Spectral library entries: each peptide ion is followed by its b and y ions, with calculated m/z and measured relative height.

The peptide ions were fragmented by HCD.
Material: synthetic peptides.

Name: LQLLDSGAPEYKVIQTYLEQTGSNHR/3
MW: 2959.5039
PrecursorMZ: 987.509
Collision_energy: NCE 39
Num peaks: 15
175.119 31 y1
242.150 100 b2
312.178 7 y2
355.234 23 b3
513.253 3 y4
570.274 8 y5
671.322 11 y6
799.381 16 y7
928.423 13 y8
1041.507 13 y9
1204.571 11 y10
1305.618 17 y11
1433.677 16 y12
1546.761 15 y13
1645.829 7 y14

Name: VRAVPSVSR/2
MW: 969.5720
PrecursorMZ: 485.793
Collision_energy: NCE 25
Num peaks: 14
175.119 60 y1
256.177 35 b2
273.156 5 y5++
327.214 8 b3
355.221 4 b7++
398.737 6 b8++
426.282 23 b4
436.259 13 y8++
545.304 66 y5
610.367 10 b6
644.373 18 y6
709.436 37 b7
715.410 100 y7
796.468 46 b8

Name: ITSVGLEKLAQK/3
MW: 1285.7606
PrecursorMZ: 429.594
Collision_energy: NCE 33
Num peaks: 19
147.113 48 y1
215.139 31 b2
275.171 13 y2
346.208 23 y3
358.719 2 y6++
401.239 2 b4
415.261 7 y7++
443.771 74 y8++
458.261 4 b5
459.293 29 y4
493.306 53 y9++
536.822 64 y10++
587.346 55 y11++
716.430 37 y6
828.483 5 b8
829.514 16 y7
886.536 100 y8
985.604 15 y9
1072.636 2 y10

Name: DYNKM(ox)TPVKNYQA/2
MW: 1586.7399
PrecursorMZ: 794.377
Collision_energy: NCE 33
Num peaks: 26
218.114 59 y2
279.098 71 b2
381.177 27 y3
393.140 37 b3
495.220 10 y4
521.235 31 b4
534.263 20 y9++
547.271 6 b9++
598.311 23 y10++
604.292 52 b10++
623.315 81 y5
655.332 17 y11++
668.271 32 b5
685.824 27 b11++
736.864 13 y12++
749.853 11 b12++
769.319 64 b6
819.436 100 y7
920.484 53 y8
965.440 29 b8
1067.519 39 y9
1093.535 18 b9
1195.614 6 y10
1207.578 13 b10
1309.657 6 y11
1370.641 13 b11

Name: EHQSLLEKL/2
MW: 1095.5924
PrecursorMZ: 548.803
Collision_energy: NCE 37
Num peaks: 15
132.102 9 y1
260.197 59 y2
267.109 100 b2
389.239 15 y3
395.167 42 b3
482.199 29 b4
483.256 4 b8++
484.282 5 y8++
502.324 10 y4
595.283 29 b5
615.408 3 y5
702.440 9 y6
708.367 29 b6
830.498 9 y7
837.410 8 b7

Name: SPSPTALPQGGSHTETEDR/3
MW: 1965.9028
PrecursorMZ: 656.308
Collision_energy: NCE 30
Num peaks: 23
175.119 7 y1
185.092 22 b2
272.124 12 b3
290.146 4 y2
369.177 1 b4
444.196 2 y7++
516.223 1 y9++
520.236 3 y4
541.262 2 b6
544.734 3 y10++
608.763 1 y11++
649.279 5 y5
654.346 3 b7
657.289 100 y12++
713.831 10 y13++
749.350 7 y14++
750.326 5 y6
799.874 9 y15++
839.389 3 b17++
848.400 24 y16++
891.916 9 y17++
1088.460 4 y10
1313.572 14 y12

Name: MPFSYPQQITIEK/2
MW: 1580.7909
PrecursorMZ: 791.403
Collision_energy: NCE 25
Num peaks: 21
147.113 6 y1
276.155 9 y2
376.169 21 b3
389.239 6 y3
463.201 13 b4
478.774 7 y8++
490.287 11 y4
560.306 6 y9++
626.264 15 b5
677.356 9 y11++
725.882 53 y12++
731.430 2 y6
956.541 100 y8
979.434 2 b8
1092.518 2 b9
1119.604 22 y9
1193.566 2 b10
1206.636 29 y10
1306.650 2 b11
1353.705 18 y11
1450.758 5 y12

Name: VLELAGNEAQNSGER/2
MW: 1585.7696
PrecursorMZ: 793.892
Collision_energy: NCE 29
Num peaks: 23
175.119 9 y1
213.160 63 b2
304.162 2 y2
342.202 73 b3
361.183 10 y3
448.215 13 y4
455.286 20 b4
526.324 12 b5
531.234 2 y10++
562.258 21 y5
566.753 4 y11++
623.295 9 y12++
687.816 6 y13++
690.317 26 y6
744.358 4 y14++
761.354 41 y7
826.430 3 b8
890.396 22 y8
1004.439 18 y9
1061.461 100 y10
1132.498 60 y11
1245.582 20 y12
1374.624 13 y13

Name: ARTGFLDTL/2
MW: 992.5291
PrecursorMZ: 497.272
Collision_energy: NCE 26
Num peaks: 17
132.102 33 y1
228.146 5 b2
233.150 43 y2
267.145 1 b5++
323.687 4 b6++
329.193 1 b3
348.177 4 y3
381.201 8 b7++
386.215 2 b4
431.725 29 b8++
461.261 1 y4
533.283 30 b5
608.329 1 y5
646.367 55 b6
761.394 100 b7
766.398 1 y7
862.442 54 b8

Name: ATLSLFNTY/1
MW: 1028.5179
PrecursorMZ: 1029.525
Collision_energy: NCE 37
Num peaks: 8
173.092 100 b2
182.081 24 y1
283.129 35 y2
286.176 23 b3
373.208 73 b4
397.172 2 y3
486.292 9 b5
633.361 2 b6

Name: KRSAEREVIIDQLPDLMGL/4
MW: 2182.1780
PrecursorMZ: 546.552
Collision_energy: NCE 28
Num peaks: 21
132.102 100 y1
189.123 70 y2
320.164 7 y3
433.246 7 b11+++
433.248 7 y4
475.932 19 b12+++
513.626 7 b13+++
535.309 11 b9++
572.315 6 b5
584.320 19 b15+++
591.851 11 b10++
622.014 9 b16+++
645.328 22 y6
649.365 38 b11++
684.702 5 b18+++
685.702 4 y18+++
713.394 90 b12++
728.416 8 b6
769.936 65 b13++
875.976 61 b15++
932.518 38 b16++